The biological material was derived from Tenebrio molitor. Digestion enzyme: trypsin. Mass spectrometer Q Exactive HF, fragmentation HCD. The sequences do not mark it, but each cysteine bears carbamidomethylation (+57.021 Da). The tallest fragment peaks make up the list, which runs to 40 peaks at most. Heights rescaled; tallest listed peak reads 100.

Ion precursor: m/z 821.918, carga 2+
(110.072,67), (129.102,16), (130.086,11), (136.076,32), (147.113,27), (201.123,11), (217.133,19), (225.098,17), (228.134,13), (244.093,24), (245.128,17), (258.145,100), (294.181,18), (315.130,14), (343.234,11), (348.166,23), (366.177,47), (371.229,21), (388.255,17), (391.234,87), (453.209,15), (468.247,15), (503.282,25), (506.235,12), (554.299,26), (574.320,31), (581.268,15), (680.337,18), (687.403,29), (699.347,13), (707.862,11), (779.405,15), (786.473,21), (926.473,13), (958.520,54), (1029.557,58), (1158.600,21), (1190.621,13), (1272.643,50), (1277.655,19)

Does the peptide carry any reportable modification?
None.

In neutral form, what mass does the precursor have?
Taking the proton mass 1.00728 off the m/z and then multiplying by 2 gives 1641.821 Da.

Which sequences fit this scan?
{"DIHSAGVVFYYPFK": "very strong"}

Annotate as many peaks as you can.
110.072 H immonium | 129.102 y1-H2O | 130.086 y1-NH3 | 136.076 Y immonium | 147.113 y1 | 201.123 a2 | 217.133 internal-PF-CO | 225.098 internal-HS | 228.134 internal-AGV | 245.128 internal-PF | 294.181 y2 | 348.166 b3-H2O | 366.177 b3 | 391.234 y3 | 453.209 b4 | 506.235 b5-H2O | 554.299 y4 | 581.268 b6 | 680.337 b7 | 699.347 y12-NH3 2+ | 707.862 y12 2+ | 779.405 b8 | 926.473 b9 | 1190.621 y10 | 1277.655 y11
Likely co-fragmented peptide: SGLINEAGDVLADQIK (2+, m/z 821.94): 258.145 b3 | 371.229 b4 | 388.255 y3 | 503.282 y4 | 574.320 y5 | 687.403 y6 | 786.473 y7 | 958.520 y9 | 1029.557 y10 | 1158.600 y11 | 1272.643 y12